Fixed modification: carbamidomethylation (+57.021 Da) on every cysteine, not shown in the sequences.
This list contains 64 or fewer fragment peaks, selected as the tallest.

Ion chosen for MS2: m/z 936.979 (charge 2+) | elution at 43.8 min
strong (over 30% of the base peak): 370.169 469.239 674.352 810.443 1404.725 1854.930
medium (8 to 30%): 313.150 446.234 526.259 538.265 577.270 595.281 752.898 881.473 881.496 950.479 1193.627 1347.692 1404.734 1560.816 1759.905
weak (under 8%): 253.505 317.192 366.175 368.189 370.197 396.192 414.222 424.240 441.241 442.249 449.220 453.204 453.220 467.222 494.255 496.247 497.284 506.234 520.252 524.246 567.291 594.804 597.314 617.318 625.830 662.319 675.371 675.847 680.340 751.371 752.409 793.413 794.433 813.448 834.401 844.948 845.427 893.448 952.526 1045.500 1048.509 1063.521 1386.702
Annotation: b3 (313.150) | y3 (317.192) | b4 (370.169) | a5 (441.241) | y4 (446.234) | int PGPGSA (467.222) | b5 (469.239) | b6 (526.259) | y13^2 (597.314) | y14-17^2 (617.318) | y14^2 (625.830) | b8-18 (662.319) | y15^2 (674.352) | b8 (680.340) | y17^2 (752.409) | y8-17 (793.413) | y8 (810.443) | b10 (834.401) | y19^2 (844.948) | y9 (881.473) | y10 (952.526) | b13-18 (1045.500) | b13 (1063.521) | y13 (1193.627) | y15 (1347.692) | y16-18 (1386.702) | y16 (1404.725) | y18 (1560.816) | y20 (1759.905)
Matches:
1. [Acetyl]-AAQGVGPGPGSAAPPGLEAAR (confidence 99%)
Elemental formula: C80H129N25O27
Monoisotopic mass: 1871.9490 Da
Explained intensity: 67%
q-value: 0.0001
Order not fixed by the main ion series: P9-G10, P14-L17, A19-R21

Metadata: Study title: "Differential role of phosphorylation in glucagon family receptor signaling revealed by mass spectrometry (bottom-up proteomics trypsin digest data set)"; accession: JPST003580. The sample analysed here came from Homo sapiens. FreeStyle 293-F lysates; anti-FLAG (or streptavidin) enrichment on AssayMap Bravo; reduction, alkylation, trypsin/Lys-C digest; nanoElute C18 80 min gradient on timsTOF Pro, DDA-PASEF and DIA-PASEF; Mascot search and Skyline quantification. The sample: strain: FreeStyle 293-F; material: cells; treatment: vehicle (DMSO); time: 10 min. The peptides come from proteins digested with trypsin.